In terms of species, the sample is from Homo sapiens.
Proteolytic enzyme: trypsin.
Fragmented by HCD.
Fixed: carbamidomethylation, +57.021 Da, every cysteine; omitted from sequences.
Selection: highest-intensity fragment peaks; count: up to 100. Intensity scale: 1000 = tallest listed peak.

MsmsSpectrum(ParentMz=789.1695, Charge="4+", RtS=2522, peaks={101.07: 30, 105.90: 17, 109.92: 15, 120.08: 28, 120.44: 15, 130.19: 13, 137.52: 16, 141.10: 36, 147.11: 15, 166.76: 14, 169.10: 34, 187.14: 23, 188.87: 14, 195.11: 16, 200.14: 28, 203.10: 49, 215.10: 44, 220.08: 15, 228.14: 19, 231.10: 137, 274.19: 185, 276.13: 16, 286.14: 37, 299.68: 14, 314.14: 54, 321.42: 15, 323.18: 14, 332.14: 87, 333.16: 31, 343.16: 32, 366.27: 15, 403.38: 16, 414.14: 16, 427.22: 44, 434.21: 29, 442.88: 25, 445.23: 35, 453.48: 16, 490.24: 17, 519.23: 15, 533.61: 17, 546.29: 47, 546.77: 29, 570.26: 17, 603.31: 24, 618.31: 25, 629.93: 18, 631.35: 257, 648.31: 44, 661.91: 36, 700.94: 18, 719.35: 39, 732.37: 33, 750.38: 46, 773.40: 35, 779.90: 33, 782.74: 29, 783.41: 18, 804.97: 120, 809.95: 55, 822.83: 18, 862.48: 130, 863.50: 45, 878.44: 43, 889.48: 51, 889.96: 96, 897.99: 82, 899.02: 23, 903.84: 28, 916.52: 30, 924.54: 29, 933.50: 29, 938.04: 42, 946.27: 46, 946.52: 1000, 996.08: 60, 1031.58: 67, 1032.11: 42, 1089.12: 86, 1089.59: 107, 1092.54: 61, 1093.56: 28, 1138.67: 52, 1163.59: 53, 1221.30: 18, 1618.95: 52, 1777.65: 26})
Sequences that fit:
* TETITGFQVDAVPAN[Deamidated]GQTPIQRTIKPDVR - 98%
PTMs: deamidation on N15 | Chemical formula: C137H225N39O46 | Calculated monoisotopic mass: 3152.6466 Da | Mass error: +0.7 ppm | Matched intensity: 63% | Protein match: Fibronectin (FN1, P02751) | Residues: 1929-1957 | Taxon: Homo sapiens
Peak assignments:
274.19: y2
195.11: y3 2+
661.91: y11 2+
804.97: y14 2+
862.48: y15 2+
897.99: y16 2+
946.52: y17 2+
631.35: y17 3+
1031.58: y19 2+
231.10: b2
332.14: b3
445.23: b4
603.31: b6
750.38: b7
1092.54: b10
1163.59: b22 2+
889.48: y16-NH3 2+
314.14: b3-H2O
427.22: b4-H2O
203.10: a2
141.10: PA-CO internal
169.10: PA internal
200.14: QV-CO internal
215.10: VD internal
228.14: QV internal
276.13: FQ internal
286.14: VDA internal
333.16: GFQ internal
343.16: QVD internal
434.21: TGFQ internal
101.07: immonium Q
120.08: immonium F